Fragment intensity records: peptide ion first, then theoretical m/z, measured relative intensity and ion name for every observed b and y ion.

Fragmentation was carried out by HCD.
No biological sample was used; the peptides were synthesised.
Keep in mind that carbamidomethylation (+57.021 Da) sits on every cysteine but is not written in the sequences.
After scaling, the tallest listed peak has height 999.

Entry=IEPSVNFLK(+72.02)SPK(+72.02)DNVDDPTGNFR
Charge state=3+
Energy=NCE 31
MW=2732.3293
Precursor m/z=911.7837
mass/charge  Intensity    Annotation
175.119      169          y(1)
243.134      225          b(2)
322.187      34           y(2)
346.180      111          y(6)++
403.693      15           y(7)++
427.219      38           b(4)
436.230      45           y(3)
493.252      112          y(4)
526.287      16           b(5)
594.299      99           y(5)
640.330      52           b(6)
691.352      999          y(6)
725.334      47           y(12)++
773.860      209          y(13)++
787.398      65           b(7)
806.379      179          y(7)
817.376      104          y(14)++
900.483      91           b(8)
917.434      74           y(15)++
921.406      445          y(8)
964.486      15           b(16)++
1020.474     105          y(9)
1022.000     8            b(17)++
1100.599     65           b(9)
1134.517     97           y(10)
1149.560     38           b(20)++
1187.631     52           b(10)
1249.544     203          y(11)
1449.661     39           y(12)
1546.713     101          y(13)
1633.745     17           y(14)
1833.861     5            y(15)

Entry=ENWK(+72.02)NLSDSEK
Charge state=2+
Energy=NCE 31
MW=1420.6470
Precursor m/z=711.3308
mass/charge  Intensity    Annotation
147.113      251          y(1)
244.093      369          b(2)
276.155      97           y(2)
363.187      290          y(3)
430.172      92           b(3)
478.214      210          y(4)
496.748      11           y(8)++
530.241      2            b(8)++
565.246      653          y(5)
589.788      156          y(9)++
630.288      66           b(4)
646.810      12           y(10)++
678.330      333          y(6)
744.331      12           b(5)
792.373      999          y(7)
857.415      7            b(6)
992.490      639          y(8)
1059.474     8            b(8)
1178.569     276          y(9)
1292.612     1            y(10)

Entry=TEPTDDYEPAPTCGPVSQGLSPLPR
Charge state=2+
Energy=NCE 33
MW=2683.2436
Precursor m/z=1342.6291
mass/charge  Intensity    Annotation
175.119      142          y(1)
231.098      89           b(2)
272.172      269          y(2)
482.309      378          y(4)
569.341      216          y(5)
739.446      208          y(7)
783.409      309          y(15)++
822.315      81           b(7)
867.505      116          y(8)
954.537      328          y(9)
1150.658     249          y(11)
1207.679     379          y(12)
1367.710     201          y(13)
1468.758     80           y(14)
1565.810     999          y(15)
1733.900     955          y(17)
1862.943     131          y(18)

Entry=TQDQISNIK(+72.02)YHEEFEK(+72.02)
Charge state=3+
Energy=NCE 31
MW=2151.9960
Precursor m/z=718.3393
mass/charge  Intensity    Annotation
110.071      796          y(1)++
219.134      117          y(1)
230.114      999          b(2)
248.126      19           y(3)++
345.140      251          b(3)
473.199      360          b(4)
495.245      37           y(3)
527.230      195          y(7)++
550.783      330          b(9)++
586.283      38           b(5)
624.288      57           y(4)
632.314      300          b(10)++
683.830      155          y(9)++
740.851      53           y(10)++
753.330      143          y(5)
784.367      712          y(11)++
787.358      48           b(7)
840.909      509          y(12)++
890.389      424          y(6)
900.442      75           b(8)
904.939      391          y(13)++
962.452      740          y(14)++
967.942      88           b(15)++
1053.452     586          y(7)
1253.568     411          y(8)
1366.652     124          y(9)
1480.695     77           y(10)
1567.728     293          y(11)

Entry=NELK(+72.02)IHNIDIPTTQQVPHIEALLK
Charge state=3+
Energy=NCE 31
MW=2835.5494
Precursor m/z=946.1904
mass/charge  Intensity    Annotation
147.113      349          y(1)
187.144      15           y(3)++
244.093      234          b(2)
260.197      214          y(2)
357.177      146          b(3)
373.281      60           y(3)
412.255      69           y(7)++
444.318      80           y(4)
460.782      200          y(8)++
461.243      40           b(7)++
510.316      54           y(9)++
517.785      14           b(8)++
557.293      298          b(4)
573.361      176          y(5)
575.299      149          b(9)++
638.375      21           y(11)++
670.377      64           b(5)
680.367      45           b(11)++
686.445      54           y(6)
730.891      5            b(12)++
781.415      56           b(13)++
787.949      232          y(14)++
807.436      116          b(6)
823.504      50           y(7)
844.491      67           y(15)++
909.473      19           b(15)++
920.556      999          y(8)
921.479      187          b(7)
958.546      23           y(17)++
1015.568     13           y(18)++
1019.625     141          y(9)
1034.563     89           b(8)
1076.063     25           b(18)++
1084.097     103          y(19)++
1140.639     49           y(20)++
1147.683     80           y(10)
1149.590     316          b(9)
1240.697     4            y(21)++
1262.674     444          b(10)
1275.742     3            y(11)
1289.187     42           b(22)++
1297.239     15           y(22)++
1376.790     39           y(12)
1477.837     29           y(13)
1561.822     9            b(13)
1574.890     15           y(14)
1687.974     6            y(15)
1803.001     4            y(16)
1817.939     17           b(15)
1917.008     4            b(16)

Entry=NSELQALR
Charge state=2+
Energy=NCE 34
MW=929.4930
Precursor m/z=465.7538
mass/charge  Intensity    Annotation
175.119      857          y(1)
202.082      248          b(2)
288.203      157          y(2)
300.695      27           y(5)++
331.125      157          b(3)
359.240      451          y(3)
444.209      55           b(4)
487.299      684          y(4)
600.383      999          y(5)
729.425      549          y(6)
816.457      198          y(7)

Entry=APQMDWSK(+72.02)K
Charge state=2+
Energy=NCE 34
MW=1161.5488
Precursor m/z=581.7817
mass/charge  Intensity    Annotation
147.113      303          y(1)
169.097      285          b(2)
297.156      145          b(3)
347.229      316          y(2)
368.187      24           y(5)++
428.196      35           b(4)
434.261      442          y(3)
497.737      24           y(7)++
543.223      29           b(5)
546.263      999          y(8)++
620.340      486          y(4)
729.302      20           b(6)
735.367      451          y(5)
866.408      876          y(6)
994.466      559          y(7)
1091.519     69           y(8)

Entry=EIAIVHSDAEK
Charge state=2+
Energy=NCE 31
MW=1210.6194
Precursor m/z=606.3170
mass/charge  Intensity    Annotation
147.113      510          y(1)
243.134      541          b(2)
276.155      94           y(2)
314.171      556          b(3)
332.195      5            b(6)++
343.659      76           y(6)++
347.193      197          y(3)
393.193      222          y(7)++
427.255      78           b(4)
449.735      196          y(8)++
462.219      119          y(4)
485.254      432          y(9)++
526.324      19           b(5)
541.796      86           y(10)++
549.251      307          y(5)
663.382      31           b(6)
686.310      742          y(6)
750.414      22           b(7)
785.379      999          y(7)
865.441      42           b(8)
898.463      354          y(8)
936.479      73           b(9)
969.500      666          y(9)
1082.584     8            y(10)

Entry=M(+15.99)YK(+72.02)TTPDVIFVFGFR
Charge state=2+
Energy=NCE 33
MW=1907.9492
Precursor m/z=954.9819
mass/charge  Intensity    Annotation
175.119      69           y(1)
311.106      70           b(2)
322.187      19           y(2)
379.209      69           y(3)
443.253      2            y(7)++
511.222      509          b(3)
526.277      145          y(4)
598.827      8            y(10)++
612.270      38           b(4)
625.346      75           y(5)
713.317      11           b(5)
772.414      144          y(6)
885.498      109          y(7)
984.567      231          y(8)
1099.594     63           y(9)
1196.646     999          y(10)
1297.694     300          y(11)
1398.742     520          y(12)
1598.858     126          y(13)
1761.921     11           y(14)

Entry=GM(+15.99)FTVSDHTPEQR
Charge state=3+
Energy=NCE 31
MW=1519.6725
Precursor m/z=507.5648
mass/charge  Intensity    Annotation
175.119      999          y(1)
205.064      482          b(2)
265.140      144          y(4)++
315.664      29           y(5)++
352.133      49           b(3)
384.193      47           y(6)++
441.707      53           y(7)++
446.187      7            b(8)++
453.180      41           b(4)
485.223      135          y(8)++
529.273      620          y(4)
534.757      177          y(9)++
585.281      376          y(10)++
609.758      17           b(11)++
630.321      165          y(5)
658.815      515          y(11)++
767.379      72           y(6)
882.406      16           y(7)
969.438      84           y(8)
1068.507     35           y(9)

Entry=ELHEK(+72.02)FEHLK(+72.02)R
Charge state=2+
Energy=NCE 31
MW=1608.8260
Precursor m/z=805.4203
mass/charge  Intensity    Annotation
243.134      140          b(2)
375.235      541          y(2)
380.193      533          b(3)
488.319      123          y(3)
509.235      320          b(4)
551.306      16           y(7)++
625.378      277          y(4)
684.357      999          y(9)++
709.352      400          b(5)
718.364      20           b(10)++
754.421      361          y(5)
901.489      515          y(6)
985.463      51           b(7)
1101.605     828          y(7)
1122.521     31           b(8)
1230.648     535          y(8)
1235.605     195          b(9)
1435.722     26           b(10)

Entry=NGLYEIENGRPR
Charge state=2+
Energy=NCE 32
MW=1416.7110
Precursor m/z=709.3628
mass/charge  Intensity    Annotation
172.072      648          b(2)
175.119      683          y(1)
272.172      551          y(2)
285.156      999          b(3)
421.236      277          y(7)++
448.219      111          b(4)
485.294      50           y(4)
567.289      210          y(9)++
577.262      214          b(5)
599.337      237          y(5)
622.307      67           b(11)++
623.831      205          y(10)++
652.341      363          y(11)++
690.346      8            b(6)
728.380      116          y(6)
819.388      6            b(7)
841.464      153          y(7)
970.506      182          y(8)
990.453      25           b(9)
1133.570     190          y(9)
1146.554     127          b(10)

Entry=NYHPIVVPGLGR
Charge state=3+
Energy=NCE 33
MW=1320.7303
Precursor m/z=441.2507
mass/charge  Intensity    Annotation
175.119      129          y(1)
232.140      44           y(2)
250.153      346          y(5)++
313.158      5            b(5)++
345.224      56           y(3)
402.246      449          y(4)
415.172      388          b(3)
499.299      999          y(5)
512.225      45           b(4)
598.367      30           y(6)
625.309      225          b(5)
697.436      10           y(7)
724.378      274          b(6)
823.446      24           b(7)
907.572      9            y(9)